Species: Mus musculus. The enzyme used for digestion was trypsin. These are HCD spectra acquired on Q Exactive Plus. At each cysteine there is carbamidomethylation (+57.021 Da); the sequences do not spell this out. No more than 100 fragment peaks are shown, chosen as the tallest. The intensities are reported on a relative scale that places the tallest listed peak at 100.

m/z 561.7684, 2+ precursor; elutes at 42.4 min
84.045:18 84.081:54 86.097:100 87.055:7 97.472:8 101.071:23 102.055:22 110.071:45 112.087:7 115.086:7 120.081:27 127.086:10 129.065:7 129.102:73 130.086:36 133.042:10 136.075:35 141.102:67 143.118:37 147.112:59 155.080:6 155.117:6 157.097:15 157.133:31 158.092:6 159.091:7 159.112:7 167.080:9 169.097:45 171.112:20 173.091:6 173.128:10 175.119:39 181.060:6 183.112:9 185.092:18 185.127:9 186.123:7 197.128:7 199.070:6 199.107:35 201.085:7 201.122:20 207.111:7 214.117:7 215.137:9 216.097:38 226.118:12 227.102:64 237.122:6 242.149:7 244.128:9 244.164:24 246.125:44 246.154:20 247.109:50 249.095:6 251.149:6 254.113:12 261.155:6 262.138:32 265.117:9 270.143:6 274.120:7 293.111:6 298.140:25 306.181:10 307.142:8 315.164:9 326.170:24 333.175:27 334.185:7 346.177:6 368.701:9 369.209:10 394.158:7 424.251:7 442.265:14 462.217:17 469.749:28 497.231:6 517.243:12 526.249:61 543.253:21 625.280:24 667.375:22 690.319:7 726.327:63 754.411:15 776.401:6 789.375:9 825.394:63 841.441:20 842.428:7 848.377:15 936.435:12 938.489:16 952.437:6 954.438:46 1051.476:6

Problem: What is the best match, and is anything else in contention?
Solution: {"APEVTYEADK": "firm, 99%"}

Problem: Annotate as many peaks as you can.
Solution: 147.112 (y1), 262.138 (y2), 333.175 (y3), 462.217 (y4), 625.280 (y5), 726.327 (y6), 825.394 (y7), 954.438 (y8), 526.249 (y9^2+), 169.097 (b2), 298.140 (b3), 129.102 (y1-H2O), 130.086 (y1-NH3), 244.128 (y2-H2O), 315.164 (y3-H2O), 936.435 (y8-H2O), 517.243 (y9-H2O^2+), 141.102 (a2), 270.143 (a3), 326.170 (internal-PEV), 394.158 (internal-TYE), 84.045 (imm E-H2O), 84.081 (imm K-NH3), 102.055 (imm E), 136.075 (imm Y)

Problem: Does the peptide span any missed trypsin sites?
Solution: None present.

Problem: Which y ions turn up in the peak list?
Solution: y1, y2, y3, y4, y5, y6, y7, y8 and y9.